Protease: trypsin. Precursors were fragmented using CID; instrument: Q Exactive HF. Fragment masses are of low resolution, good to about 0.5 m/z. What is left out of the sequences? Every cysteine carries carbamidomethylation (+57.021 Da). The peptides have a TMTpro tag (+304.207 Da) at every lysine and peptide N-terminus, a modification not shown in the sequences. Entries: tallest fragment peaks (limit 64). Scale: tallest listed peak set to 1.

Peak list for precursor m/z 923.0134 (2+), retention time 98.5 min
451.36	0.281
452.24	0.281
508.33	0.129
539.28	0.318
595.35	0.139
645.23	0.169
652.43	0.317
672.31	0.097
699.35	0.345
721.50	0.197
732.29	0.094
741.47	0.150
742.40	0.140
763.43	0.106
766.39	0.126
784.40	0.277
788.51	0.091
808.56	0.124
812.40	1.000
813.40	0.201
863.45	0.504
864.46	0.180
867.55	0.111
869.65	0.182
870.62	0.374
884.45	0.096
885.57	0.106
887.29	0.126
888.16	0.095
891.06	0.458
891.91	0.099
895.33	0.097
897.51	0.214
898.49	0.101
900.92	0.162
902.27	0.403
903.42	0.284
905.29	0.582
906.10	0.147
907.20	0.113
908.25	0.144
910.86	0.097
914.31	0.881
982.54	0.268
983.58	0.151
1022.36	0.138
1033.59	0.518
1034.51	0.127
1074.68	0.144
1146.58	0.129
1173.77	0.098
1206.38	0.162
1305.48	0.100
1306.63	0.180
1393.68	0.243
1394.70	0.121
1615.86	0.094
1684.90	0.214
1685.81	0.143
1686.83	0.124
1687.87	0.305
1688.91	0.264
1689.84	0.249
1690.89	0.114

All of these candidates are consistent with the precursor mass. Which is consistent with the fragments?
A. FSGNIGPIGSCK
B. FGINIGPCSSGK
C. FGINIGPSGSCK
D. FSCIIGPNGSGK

It is D, FSCIIGPNGSGK. Match counts for b and y ions: 7 for A, 7 for B, 5 for C and 15 for D.

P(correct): 99%
Annotation:
m/z 812.40: b4
m/z 914.31: precursor-H2O++
m/z 1033.59: y8
m/z 863.45: y6
m/z 699.35: b3
m/z 539.28: b2
m/z 652.43: y4
m/z 452.24: b1
m/z 451.36: y1
m/z 784.40: a4
m/z 982.54: b6
m/z 1393.68: y11
m/z 897.51: a5
m/z 813.40: b4 M+1
m/z 864.46: y6 M+1
m/z 1306.63: y10
m/z 983.58: b6 M+1
m/z 595.35: y3
m/z 508.33: y2
m/z 1146.58: y9
m/z 1034.51: y8 M+1
m/z 766.39: y5